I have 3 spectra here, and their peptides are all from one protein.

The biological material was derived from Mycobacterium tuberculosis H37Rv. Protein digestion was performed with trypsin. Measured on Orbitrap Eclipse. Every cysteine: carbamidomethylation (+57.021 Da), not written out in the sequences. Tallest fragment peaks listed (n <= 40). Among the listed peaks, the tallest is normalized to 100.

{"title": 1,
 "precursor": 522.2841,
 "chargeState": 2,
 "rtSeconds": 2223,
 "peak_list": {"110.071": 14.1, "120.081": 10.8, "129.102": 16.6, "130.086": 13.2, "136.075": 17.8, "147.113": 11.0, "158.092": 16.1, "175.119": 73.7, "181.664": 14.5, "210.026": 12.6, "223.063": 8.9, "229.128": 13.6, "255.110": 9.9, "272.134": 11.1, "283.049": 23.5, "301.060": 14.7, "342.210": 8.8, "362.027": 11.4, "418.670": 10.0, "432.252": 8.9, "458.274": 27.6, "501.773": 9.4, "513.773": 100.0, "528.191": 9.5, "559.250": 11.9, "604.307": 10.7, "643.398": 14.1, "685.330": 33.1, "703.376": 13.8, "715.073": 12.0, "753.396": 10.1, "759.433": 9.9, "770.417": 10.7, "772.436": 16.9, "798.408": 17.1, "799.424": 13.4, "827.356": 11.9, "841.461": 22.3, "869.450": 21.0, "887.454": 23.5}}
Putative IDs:
1. RDEGVAGLAR (99%)
Marked peaks:
y1	175.119
y7	643.398
y8	772.436
y9	887.454
b2	272.134
b7	685.330
b8	798.408
b9	869.450
y1-NH3	158.092
y2-NH3	229.128
y3-NH3	342.210
b2-NH3	255.110
a8	770.417
parent-NH3(2+)	513.773

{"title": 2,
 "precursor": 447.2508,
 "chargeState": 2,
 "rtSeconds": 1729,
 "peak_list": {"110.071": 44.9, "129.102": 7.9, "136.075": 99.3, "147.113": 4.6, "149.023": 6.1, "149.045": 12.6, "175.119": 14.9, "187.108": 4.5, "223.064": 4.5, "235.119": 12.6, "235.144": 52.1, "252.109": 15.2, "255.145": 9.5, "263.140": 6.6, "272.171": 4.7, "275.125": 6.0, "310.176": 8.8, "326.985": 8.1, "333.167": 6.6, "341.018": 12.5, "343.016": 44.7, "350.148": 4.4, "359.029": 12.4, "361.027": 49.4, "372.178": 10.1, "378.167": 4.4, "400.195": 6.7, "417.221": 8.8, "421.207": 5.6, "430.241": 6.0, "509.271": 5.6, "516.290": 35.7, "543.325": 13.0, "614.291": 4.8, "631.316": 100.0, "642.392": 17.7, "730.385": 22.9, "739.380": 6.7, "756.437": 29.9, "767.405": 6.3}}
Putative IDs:
1. HNVIGTPR (99%)
Marked peaks:
y1	175.119
y2	272.171
y4	430.241
y5	543.325
y6	642.392
y7	756.437
b2	252.109
y2-NH3	255.145
b3-H2O	333.167
imm(H)	110.071
Probable second peptide in the scan: YVDVNQR, charge 2, m/z 447.23; its peaks: b2 263.140, b3 378.167, y3 417.221, y4 516.290, y5 631.316, y6 730.385

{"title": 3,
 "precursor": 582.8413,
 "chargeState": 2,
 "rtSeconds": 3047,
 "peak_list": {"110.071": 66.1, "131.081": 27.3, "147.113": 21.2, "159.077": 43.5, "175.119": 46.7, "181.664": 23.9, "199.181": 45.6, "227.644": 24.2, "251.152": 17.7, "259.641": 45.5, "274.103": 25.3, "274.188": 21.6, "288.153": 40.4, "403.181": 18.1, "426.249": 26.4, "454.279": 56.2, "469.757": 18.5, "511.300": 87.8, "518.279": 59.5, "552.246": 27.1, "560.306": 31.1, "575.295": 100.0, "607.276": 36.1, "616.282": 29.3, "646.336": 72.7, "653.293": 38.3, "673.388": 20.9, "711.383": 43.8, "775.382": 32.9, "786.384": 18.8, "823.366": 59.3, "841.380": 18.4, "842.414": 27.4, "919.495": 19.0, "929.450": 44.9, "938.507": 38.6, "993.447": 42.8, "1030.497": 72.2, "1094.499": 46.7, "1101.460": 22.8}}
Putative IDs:
1. LIGAHIGQEVK (99%)
Marked peaks:
y1	147.113
y5	560.306
y6	673.388
y9	938.507
y9(2+)	469.757
b9	919.495
a2	199.181
imm(H)	110.071

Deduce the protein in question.
ESX-1 secretion system protein EccE1 (eccE1, P9WJE9).

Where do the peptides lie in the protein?
RDEGVAGLAR (201-210), LIGAHIGQEVK (399-409), HNVIGTPR (432-439).

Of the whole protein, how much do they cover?
covered=29; length=462 residues; coverage=6%